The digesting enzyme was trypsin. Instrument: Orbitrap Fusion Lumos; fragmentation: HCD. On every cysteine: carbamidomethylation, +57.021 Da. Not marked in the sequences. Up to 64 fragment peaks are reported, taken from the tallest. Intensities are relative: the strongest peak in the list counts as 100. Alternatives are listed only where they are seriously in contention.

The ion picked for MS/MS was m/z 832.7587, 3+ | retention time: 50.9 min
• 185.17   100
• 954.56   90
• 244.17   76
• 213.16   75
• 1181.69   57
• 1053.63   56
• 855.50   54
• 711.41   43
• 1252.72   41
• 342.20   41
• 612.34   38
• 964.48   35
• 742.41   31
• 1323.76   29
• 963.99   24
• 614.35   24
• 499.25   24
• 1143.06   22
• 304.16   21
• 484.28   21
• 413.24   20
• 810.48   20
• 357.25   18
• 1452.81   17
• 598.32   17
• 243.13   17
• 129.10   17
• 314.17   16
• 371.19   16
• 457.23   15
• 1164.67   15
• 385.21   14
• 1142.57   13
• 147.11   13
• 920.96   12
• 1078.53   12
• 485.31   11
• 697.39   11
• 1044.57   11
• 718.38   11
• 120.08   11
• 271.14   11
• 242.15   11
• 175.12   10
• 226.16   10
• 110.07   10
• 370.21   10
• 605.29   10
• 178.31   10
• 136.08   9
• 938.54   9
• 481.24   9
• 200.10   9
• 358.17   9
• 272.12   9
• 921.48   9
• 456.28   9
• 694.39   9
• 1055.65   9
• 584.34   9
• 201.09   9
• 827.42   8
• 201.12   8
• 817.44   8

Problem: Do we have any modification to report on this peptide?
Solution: The answer is no.

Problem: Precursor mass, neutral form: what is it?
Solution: The calculation (m/z − 1.00728) × 3 returns 2495.254 Da.

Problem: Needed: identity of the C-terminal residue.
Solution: Residue: arginine (R).

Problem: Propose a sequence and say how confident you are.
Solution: VIEDISSVDSQAAHNLVLSVDER
Est. probability: 99%

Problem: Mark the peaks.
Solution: 175.12 y1+; 304.16 y2+; 605.29 y5+; 718.38 y6+; 817.44 y7+; 1044.57 y9+; 827.42 y15++; 963.99 y18++; 1142.57 y21++; 213.16 b2+; 342.20 b3+; 457.23 b4+; 185.17 a2+; 271.14 QAA internal; 110.07 imm(H); 964.48 y18++ 13C; 1143.06 y21++ 13C

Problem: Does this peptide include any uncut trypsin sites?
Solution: No, none.

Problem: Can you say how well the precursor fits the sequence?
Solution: Calculated m/z 832.7574 implies an error of +1.6 ppm.

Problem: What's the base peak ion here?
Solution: Ion: a2+. m/z: 185.17. Corresponds to the first 2 residues (VI), charge 1+, minus CO.

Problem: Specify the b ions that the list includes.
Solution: b2, b3 and b4.